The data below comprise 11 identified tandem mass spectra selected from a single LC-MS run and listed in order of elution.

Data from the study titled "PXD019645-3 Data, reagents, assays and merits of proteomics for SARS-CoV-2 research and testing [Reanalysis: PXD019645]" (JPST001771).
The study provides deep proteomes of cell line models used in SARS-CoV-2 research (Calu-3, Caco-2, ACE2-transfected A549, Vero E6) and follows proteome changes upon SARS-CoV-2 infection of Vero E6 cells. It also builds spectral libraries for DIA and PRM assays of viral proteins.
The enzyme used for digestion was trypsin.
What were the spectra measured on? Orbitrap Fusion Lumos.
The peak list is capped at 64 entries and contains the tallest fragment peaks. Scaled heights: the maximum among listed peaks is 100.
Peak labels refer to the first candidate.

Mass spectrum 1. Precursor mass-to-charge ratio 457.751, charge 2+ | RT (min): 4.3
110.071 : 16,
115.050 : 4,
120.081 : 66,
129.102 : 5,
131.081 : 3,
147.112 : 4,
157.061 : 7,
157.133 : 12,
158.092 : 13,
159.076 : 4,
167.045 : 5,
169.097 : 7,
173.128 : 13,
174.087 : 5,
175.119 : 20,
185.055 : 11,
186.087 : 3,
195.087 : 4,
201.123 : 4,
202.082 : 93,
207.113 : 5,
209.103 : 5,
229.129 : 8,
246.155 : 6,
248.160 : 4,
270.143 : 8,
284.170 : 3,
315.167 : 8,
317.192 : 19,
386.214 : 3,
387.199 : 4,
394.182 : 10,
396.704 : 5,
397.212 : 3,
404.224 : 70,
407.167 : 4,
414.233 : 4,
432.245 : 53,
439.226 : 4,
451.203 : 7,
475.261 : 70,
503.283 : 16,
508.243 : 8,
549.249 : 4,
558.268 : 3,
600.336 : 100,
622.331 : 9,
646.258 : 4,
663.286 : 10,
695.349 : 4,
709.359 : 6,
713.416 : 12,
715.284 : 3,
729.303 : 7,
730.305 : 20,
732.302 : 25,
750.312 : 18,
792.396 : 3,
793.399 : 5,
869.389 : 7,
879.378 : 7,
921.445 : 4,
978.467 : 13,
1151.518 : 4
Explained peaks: {"y1": 147.112, "y2": 248.160, "y4": 432.245, "y5": 503.283, "y6": 600.336, "y7": 713.416, "y8 2+": 414.233, "b2": 202.082, "b3": 315.167, "y1-H2O": 129.102, "b2-NH3": 185.055, "a2": 174.087}
Possible peptides:
- SNLPAPSTK: almost certain, 99%

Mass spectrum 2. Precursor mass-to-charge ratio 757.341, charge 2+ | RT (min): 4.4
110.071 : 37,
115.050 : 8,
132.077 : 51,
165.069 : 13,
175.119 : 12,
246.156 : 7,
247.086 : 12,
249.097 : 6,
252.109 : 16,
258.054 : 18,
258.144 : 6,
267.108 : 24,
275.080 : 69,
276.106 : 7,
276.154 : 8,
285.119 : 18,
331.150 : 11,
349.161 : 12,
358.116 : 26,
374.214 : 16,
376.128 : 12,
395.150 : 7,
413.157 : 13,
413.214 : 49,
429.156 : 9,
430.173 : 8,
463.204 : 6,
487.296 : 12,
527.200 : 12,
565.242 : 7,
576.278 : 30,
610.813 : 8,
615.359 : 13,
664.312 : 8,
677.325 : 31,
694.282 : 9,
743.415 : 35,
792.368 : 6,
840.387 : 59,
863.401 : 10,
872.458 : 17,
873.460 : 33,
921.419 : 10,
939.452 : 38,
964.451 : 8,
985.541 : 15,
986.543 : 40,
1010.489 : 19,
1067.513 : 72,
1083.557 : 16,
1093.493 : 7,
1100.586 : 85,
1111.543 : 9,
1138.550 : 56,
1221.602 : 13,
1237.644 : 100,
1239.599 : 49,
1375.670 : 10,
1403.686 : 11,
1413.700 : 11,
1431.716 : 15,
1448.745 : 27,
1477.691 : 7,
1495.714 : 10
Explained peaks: {"y2": 276.154, "y3": 413.214, "y4": 576.278, "y5": 677.325, "y6": 840.387, "y7": 939.452, "y8": 1010.489, "y9": 1067.513, "y10": 1138.550, "y11": 1239.599, "b2": 275.080, "b3": 376.128, "y2-H2O": 258.144, "b2-NH3": 258.054, "b3-H2O": 358.116, "b4-H2O": 429.156, "a2": 247.086, "int HE-H2O": 249.097, "int HE": 267.108, "int YHE": 430.173, "int YTYH": 565.242, "Imm-H": 110.071}
Possible peptides:
- NC[+57.0215]TAGAVYTYHEK: almost certain, 99%

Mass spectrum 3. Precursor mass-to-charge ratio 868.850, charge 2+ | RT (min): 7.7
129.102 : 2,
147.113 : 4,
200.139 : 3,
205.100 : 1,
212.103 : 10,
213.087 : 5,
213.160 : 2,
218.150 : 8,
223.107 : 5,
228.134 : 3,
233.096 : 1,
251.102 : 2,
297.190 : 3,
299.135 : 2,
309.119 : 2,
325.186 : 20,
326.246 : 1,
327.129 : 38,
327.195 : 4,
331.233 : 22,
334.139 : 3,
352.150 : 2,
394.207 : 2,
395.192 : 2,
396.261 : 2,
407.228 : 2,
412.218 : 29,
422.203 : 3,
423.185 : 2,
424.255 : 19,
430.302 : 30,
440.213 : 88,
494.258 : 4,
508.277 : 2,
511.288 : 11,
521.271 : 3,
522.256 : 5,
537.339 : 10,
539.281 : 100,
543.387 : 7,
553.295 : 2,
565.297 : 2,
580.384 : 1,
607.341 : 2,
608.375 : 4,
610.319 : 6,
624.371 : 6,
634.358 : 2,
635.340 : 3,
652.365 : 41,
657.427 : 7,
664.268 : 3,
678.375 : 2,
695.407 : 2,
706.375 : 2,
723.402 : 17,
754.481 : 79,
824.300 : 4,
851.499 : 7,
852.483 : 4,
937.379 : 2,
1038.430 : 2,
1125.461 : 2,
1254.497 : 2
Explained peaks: {"y1": 147.113, "y6": 664.268, "y7": 824.300, "y8": 937.379, "y9": 1038.430, "y10": 1125.461, "y11": 1254.497, "b2": 251.102, "b3": 352.150, "y1-H2O": 129.102, "b3-H2O": 334.139, "a2": 223.107}
Possible peptides:
- SYTMESTLC[+57.0215]GC[+57.0215]DQGK: highly likely, 90%

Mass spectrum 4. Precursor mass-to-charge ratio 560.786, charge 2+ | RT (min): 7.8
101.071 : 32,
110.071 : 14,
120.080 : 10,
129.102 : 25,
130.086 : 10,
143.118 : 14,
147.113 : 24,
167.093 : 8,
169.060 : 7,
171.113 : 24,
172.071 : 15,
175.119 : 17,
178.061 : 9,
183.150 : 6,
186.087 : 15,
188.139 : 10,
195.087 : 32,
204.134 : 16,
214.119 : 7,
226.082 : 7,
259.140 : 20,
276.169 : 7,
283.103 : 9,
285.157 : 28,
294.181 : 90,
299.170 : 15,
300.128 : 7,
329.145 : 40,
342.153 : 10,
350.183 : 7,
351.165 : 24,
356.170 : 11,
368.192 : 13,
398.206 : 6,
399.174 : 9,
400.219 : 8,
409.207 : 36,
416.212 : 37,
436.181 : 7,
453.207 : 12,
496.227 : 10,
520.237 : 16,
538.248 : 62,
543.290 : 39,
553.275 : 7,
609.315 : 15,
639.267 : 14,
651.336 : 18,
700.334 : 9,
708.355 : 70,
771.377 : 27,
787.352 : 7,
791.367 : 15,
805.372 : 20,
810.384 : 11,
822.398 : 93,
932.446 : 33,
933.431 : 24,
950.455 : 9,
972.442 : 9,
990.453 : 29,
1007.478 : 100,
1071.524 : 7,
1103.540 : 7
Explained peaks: {"y1": 147.113, "y2": 294.181, "y3": 409.207, "y4": 538.248, "y5": 651.336, "y6": 708.355, "y7": 822.398, "y8": 950.455, "y9": 1007.478, "b2": 171.113, "b3": 299.170, "y1-H2O": 129.102, "y1-NH3": 130.086, "y2-H2O": 276.169, "y4-H2O": 520.237, "y7-NH3": 805.372, "y8-H2O": 932.446, "y8-NH3": 933.431, "y9-NH3": 990.453, "b5-NH3": 453.207, "a2": 143.118, "int NG": 172.071, "int GQ": 186.087, "int NGI": 285.157, "int GQN": 300.128, "Imm-Q": 101.071, "Imm-F": 120.080}
Possible peptides:
- LGQNGIEDFK: almost certain, 99%

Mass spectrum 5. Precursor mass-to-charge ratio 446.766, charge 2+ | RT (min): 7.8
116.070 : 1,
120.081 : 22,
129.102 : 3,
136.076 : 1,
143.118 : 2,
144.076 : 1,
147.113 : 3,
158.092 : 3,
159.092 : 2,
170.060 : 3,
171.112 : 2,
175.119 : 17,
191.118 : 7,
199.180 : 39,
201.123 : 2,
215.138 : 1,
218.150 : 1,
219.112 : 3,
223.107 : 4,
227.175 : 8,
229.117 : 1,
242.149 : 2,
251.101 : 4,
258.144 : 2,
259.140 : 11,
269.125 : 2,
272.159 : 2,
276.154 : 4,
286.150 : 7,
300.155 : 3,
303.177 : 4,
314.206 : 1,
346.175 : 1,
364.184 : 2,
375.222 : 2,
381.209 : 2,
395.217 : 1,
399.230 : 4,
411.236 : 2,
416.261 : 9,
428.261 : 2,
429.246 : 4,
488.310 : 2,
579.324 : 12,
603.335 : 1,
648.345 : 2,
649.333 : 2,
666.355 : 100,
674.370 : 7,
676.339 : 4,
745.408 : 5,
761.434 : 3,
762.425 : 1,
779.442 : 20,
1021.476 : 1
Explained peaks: {"y1": 175.119, "y2": 303.177, "y3": 416.261, "y4": 579.324, "y5": 666.355, "y6": 779.442, "b2": 227.175, "b3": 314.206, "y1-NH3": 158.092, "y2-NH3": 286.150, "y3-NH3": 399.230, "y5-H2O": 648.345, "y5-NH3": 649.333, "y6-H2O": 761.434, "a2": 199.180, "int LS": 201.123, "int SY-CO": 223.107, "int IQ": 242.149, "int SY": 251.101, "int LSY-H2O": 346.175, "int LSY": 364.184, "Imm-Y": 136.076}
Possible peptides:
- LLSYIQR: almost certain, 99%

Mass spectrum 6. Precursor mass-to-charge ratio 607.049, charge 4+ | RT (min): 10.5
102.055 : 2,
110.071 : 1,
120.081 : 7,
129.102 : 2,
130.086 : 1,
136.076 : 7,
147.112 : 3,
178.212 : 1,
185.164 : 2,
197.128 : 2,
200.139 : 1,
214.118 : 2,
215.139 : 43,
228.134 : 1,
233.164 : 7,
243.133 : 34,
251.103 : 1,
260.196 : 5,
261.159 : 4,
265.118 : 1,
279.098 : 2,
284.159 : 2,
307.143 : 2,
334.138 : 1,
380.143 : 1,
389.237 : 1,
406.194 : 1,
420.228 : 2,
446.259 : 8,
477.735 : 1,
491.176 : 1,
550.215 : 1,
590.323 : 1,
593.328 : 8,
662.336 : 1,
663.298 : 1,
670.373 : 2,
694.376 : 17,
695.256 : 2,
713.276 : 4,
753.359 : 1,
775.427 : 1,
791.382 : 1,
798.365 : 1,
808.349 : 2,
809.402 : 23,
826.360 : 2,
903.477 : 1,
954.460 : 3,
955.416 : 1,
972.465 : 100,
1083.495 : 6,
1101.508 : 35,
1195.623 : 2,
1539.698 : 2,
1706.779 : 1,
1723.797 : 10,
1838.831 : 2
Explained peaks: {"y1": 147.112, "y2": 307.143, "y3": 420.228, "y5": 670.373, "y13": 1539.698, "y15": 1723.797, "y16": 1838.831, "b2": 261.159, "y1-H2O": 129.102, "y1-NH3": 130.086, "y15-NH3": 1706.779, "a2": 233.164, "Imm-H": 110.071, "Imm-F": 120.081}
Possible peptides:
- FLVNLDPSHC[+57.0215]SNNGTVHLIC[+57.0215]K: highly likely, 90%

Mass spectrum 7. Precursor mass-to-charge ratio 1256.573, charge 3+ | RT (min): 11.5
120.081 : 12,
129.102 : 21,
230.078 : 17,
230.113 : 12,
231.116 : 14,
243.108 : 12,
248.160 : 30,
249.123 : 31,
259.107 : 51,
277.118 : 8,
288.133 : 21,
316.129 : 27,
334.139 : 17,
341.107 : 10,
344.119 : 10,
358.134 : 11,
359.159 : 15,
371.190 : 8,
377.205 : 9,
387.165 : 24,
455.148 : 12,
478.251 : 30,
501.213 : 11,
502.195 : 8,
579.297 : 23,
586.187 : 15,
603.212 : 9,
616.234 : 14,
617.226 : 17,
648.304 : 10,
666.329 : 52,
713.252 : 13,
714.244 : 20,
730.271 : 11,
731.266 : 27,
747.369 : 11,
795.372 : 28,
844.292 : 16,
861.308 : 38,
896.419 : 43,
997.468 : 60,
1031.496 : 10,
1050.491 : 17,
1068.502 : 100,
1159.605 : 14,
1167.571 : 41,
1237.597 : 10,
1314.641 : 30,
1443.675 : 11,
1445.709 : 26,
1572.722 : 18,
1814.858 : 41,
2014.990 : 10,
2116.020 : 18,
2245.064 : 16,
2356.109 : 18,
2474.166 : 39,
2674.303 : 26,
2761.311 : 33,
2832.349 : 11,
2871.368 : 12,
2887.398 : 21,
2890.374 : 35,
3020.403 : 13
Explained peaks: {"y2": 248.160, "y3": 377.205, "y4": 478.251, "y5": 579.297, "y6": 666.329, "y7": 795.372, "y8": 896.419, "y9": 997.468, "y10": 1068.502, "y11": 1167.571, "y12": 1314.641, "y13": 1443.675, "y14": 1572.722, "y17": 1814.858, "y19": 2014.990, "y20": 2116.020, "y21": 2245.064, "y23": 2474.166, "y23 2+": 1237.597, "y25": 2674.303, "y26": 2761.311, "y27": 2832.349, "y29": 3020.403, "b2": 277.118, "b3": 334.139, "y1-H2O": 129.102, "y4-NH3 2+": 231.116, "y10-H2O": 1050.491, "y22-NH3": 2356.109, "y28-H2O": 2871.368, "b2-H2O": 259.107, "b3-H2O": 316.129, "b4-H2O": 387.165, "b5-H2O": 501.213, "b5-NH3": 502.195, "b6-H2O": 616.234, "b6-NH3": 617.226, "b7-H2O": 730.271, "b7-NH3": 731.266, "b8-H2O": 861.308, "a2": 249.123, "int ND": 230.078, "int TQ": 230.113, "int GAN": 243.108, "int NDN": 344.119, "int GAND": 358.134, "Imm-F": 120.081}
Possible peptides:
- EFGANDNMGASSITQETSLGGKEEFVATTESTTETK: almost certain, 99%

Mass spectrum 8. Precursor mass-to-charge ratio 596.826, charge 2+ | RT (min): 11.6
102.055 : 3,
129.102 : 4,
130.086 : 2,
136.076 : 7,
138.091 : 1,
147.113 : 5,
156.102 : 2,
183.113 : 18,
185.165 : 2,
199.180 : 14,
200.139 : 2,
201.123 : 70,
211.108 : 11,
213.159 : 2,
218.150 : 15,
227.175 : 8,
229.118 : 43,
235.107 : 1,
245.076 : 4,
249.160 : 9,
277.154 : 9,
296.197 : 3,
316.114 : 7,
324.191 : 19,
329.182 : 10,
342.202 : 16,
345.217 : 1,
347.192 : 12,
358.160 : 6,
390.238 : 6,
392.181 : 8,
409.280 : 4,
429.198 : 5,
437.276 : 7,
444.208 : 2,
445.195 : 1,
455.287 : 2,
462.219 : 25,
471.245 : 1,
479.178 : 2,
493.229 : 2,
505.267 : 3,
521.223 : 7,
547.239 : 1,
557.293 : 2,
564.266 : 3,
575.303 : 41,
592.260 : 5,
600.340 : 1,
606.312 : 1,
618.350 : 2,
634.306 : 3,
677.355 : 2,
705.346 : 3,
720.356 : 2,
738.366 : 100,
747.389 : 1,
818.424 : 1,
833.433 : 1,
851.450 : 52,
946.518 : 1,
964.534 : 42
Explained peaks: {"y1": 147.113, "y6": 738.366, "y7": 851.450, "y8": 964.534, "b2": 229.118, "b3": 342.202, "b4": 455.287, "y1-H2O": 129.102, "y1-NH3": 130.086, "y4-NH3": 521.223, "y5-NH3": 634.306, "y6-H2O": 720.356, "y7-H2O": 833.433, "y8-H2O": 946.518, "b2-H2O": 211.108, "b3-H2O": 324.191, "b4-H2O": 437.276, "a1": 102.055, "a2": 201.123, "int VL-CO": 185.165, "int LL-CO": 199.180, "int VL": 213.159, "int LL": 227.175, "int DE": 245.076}
Possible peptides:
- EVLLSLFDEK: highly likely, 90%

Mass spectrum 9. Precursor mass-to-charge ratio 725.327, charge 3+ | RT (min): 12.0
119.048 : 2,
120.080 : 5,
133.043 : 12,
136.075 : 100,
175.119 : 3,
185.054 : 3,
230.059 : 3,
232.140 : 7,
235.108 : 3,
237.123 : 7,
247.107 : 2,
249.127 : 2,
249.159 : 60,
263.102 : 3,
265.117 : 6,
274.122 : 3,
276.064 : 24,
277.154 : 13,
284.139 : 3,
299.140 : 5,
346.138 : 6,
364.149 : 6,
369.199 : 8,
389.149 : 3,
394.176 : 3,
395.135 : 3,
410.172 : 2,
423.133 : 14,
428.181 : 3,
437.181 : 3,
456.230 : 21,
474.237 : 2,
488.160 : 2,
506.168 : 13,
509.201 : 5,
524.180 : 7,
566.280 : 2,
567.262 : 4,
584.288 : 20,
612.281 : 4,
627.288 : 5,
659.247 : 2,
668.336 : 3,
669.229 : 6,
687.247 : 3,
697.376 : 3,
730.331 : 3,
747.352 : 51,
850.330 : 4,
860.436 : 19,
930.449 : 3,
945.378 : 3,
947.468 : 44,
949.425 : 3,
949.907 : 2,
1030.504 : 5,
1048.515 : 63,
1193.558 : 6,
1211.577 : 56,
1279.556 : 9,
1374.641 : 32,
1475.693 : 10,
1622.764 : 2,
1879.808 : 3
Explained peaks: {"y1": 175.119, "y2": 232.140, "y3": 369.199, "y4": 456.230, "y5": 584.288, "y6": 747.352, "y7": 860.436, "y8": 947.468, "y8 2+": 474.237, "y9": 1048.515, "y10": 1211.577, "y11": 1374.641, "y12": 1475.693, "y13": 1622.764, "b2": 277.154, "b3": 437.181, "y5-H2O": 566.280, "y5-NH3": 567.262, "y5-NH3 2+": 284.139, "y6-NH3": 730.331, "y8-NH3": 930.449, "y9-H2O": 1030.504, "y10-H2O": 1193.558, "y15-H2O": 1879.808, "b7-H2O": 945.378, "a2": 249.159, "int DF-CO": 235.108, "int TY-CO": 237.123, "int TY-H2O": 247.107, "int DF": 263.102, "int TY": 265.117, "int LC[+57.0215]": 274.122, "int C[+57.0215]D": 276.064, "int DFT-H2O": 346.138, "int DFT": 364.149, "int LC[+57.0215]D": 389.149, "int TYY-H2O": 410.172, "int C[+57.0215]DF": 423.133, "int TYY": 428.181, "int C[+57.0215]DFT": 524.180, "Imm-F": 120.080, "Imm-C(cam)": 133.043, "Imm-Y": 136.075}
Possible peptides:
- YLC[+57.0215]DFTYYTSLYQSHGR: almost certain, 99%

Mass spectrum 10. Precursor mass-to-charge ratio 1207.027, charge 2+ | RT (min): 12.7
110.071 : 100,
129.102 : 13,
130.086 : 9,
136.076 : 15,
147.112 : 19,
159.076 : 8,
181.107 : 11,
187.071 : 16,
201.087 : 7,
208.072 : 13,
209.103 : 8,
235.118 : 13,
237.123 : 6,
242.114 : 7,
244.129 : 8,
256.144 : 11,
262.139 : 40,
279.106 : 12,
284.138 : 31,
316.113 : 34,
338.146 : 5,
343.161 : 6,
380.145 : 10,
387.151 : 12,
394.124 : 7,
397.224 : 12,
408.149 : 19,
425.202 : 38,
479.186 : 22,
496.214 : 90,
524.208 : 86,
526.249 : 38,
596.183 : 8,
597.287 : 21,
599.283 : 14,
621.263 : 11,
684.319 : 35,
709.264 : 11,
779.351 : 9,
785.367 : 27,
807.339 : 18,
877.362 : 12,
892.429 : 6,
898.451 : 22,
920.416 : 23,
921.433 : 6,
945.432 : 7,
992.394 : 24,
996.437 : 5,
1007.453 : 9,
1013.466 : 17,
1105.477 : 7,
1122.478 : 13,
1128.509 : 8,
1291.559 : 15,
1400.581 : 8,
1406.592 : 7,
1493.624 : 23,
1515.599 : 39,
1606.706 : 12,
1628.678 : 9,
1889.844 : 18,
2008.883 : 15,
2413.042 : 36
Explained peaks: {"y1": 147.112, "y2": 262.139, "y3": 425.202, "y4": 526.249, "y5": 597.287, "y6": 684.319, "y7": 785.367, "y8": 898.451, "y9": 1013.466, "y10": 1128.509, "y11": 1291.559, "y12": 1406.592, "y13": 1493.624, "y14": 1606.706, "y16": 1889.844, "y16 2+": 945.432, "b2": 187.071, "b3": 316.113, "b4": 387.151, "b5": 524.208, "b6": 621.263, "b7": 807.339, "b8": 920.416, "b9": 1007.453, "b10": 1122.478, "b12": 1400.581, "b13": 1515.599, "b14": 1628.678, "y1-H2O": 129.102, "y1-NH3": 130.086, "y2-H2O": 244.129, "y9-NH3": 996.437, "y17-H2O": 2008.883, "y19-NH3 2+": 1105.477, "a2": 159.076, "a5": 496.214, "a8": 892.429, "precursor": 2413.042, "int AH-CO": 181.107, "int AE": 201.087, "int AH": 209.103, "int HP": 235.118, "int PW-CO": 256.144, "int PW": 284.138, "int EAH": 338.146, "int TYD": 380.145, "int DYD": 394.124, "int PWL": 397.224, "int PWLSD": 599.283, "Imm-H": 110.071, "Imm-Y": 136.076}
Possible peptides:
- DAEAHPWLSDYDDLTSATYDK: almost certain, 99%

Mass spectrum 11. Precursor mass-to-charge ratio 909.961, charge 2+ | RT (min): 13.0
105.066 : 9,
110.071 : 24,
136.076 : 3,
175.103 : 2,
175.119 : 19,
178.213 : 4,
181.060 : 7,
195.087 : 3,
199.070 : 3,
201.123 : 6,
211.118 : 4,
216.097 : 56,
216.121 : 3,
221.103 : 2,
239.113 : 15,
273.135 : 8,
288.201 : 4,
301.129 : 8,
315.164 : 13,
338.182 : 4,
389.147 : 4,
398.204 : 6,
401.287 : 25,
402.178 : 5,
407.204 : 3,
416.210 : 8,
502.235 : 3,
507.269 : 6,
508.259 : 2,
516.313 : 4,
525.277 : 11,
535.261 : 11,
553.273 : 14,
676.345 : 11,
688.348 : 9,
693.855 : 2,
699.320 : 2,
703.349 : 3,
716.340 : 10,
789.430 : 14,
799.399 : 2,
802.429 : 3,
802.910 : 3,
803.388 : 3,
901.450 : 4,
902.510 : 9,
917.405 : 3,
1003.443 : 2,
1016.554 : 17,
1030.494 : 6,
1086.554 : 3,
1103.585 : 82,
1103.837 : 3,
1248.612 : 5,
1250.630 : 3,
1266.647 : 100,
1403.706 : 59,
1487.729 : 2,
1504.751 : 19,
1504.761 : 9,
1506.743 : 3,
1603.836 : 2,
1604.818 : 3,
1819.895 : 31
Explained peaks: {"y1": 175.119, "y2": 288.201, "y3": 401.287, "y4": 516.313, "y5": 676.345, "y6": 789.430, "y7": 902.510, "y8": 1016.554, "y9": 1103.585, "y10": 1266.647, "y11": 1403.706, "y12": 1504.761, "y13": 1603.836, "b2": 216.097, "b3": 315.164, "b4": 416.210, "b5": 553.273, "b6": 716.340, "b8": 917.405, "b9": 1030.494, "y9-NH3": 1086.554, "y12-NH3": 1487.729, "b2-NH3": 199.070, "b4-H2O": 398.204, "b5-H2O": 535.261, "a5": 525.277, "precursor-NH3 2+": 901.450, "int VT": 201.123, "int TH-CO": 211.118, "int TH-H2O": 221.103, "int TH": 239.113, "int HY-CO": 273.135, "int HY": 301.129, "int VTH": 338.182, "int LC[+57.0215]D": 389.147, "int THY": 402.178, "int LLC[+57.0215]D": 502.235, "Imm-H": 110.071, "Imm-Y": 136.076}
Possible peptides:
- SQVTHYSNLLC[+57.0215]DLLR: almost certain, 99%